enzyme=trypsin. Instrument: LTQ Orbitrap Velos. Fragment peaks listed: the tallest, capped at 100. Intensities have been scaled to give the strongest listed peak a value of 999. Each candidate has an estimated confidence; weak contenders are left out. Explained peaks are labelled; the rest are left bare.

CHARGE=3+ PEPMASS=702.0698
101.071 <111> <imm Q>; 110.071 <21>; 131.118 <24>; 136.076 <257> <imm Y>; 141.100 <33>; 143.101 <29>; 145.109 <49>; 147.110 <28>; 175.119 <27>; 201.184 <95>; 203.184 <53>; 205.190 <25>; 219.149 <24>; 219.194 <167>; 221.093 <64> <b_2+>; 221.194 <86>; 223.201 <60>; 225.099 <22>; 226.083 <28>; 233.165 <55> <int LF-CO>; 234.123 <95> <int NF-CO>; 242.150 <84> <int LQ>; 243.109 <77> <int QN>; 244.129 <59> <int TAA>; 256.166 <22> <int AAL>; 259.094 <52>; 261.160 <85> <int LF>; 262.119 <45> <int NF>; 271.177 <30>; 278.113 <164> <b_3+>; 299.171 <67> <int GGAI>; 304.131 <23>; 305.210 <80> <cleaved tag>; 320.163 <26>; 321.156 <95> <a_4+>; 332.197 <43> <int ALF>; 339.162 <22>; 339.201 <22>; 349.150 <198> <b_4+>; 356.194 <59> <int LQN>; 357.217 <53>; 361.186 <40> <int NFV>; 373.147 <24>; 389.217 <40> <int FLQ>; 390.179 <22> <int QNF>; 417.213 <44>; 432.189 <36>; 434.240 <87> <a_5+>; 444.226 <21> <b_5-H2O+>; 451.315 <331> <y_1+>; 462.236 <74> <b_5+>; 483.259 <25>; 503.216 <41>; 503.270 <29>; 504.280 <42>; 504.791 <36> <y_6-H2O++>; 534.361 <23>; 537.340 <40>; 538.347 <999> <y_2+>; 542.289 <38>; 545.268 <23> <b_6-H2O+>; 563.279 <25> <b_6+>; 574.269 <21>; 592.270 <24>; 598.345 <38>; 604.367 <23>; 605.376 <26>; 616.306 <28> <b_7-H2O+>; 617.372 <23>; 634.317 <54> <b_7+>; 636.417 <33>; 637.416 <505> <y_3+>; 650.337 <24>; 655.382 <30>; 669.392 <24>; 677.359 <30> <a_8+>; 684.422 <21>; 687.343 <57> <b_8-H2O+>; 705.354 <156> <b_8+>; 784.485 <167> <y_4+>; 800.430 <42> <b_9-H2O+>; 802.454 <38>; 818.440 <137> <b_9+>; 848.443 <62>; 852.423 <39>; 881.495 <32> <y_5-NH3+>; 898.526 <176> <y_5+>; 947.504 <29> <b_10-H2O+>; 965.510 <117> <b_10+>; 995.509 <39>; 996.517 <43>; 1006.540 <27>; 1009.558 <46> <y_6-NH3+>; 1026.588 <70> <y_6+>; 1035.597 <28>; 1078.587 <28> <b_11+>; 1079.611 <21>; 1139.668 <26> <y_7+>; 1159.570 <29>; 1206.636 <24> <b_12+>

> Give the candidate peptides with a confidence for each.
YGGAITAALFLQNFVSK[iTRAQ8plex]
Reliability: 99%

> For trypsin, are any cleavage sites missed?
None present.

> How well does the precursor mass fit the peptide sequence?
The computed m/z is 702.0630; the error is therefore +9.7 ppm.

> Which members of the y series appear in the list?
y1, y2, y3, y4, y5, y6 and y7.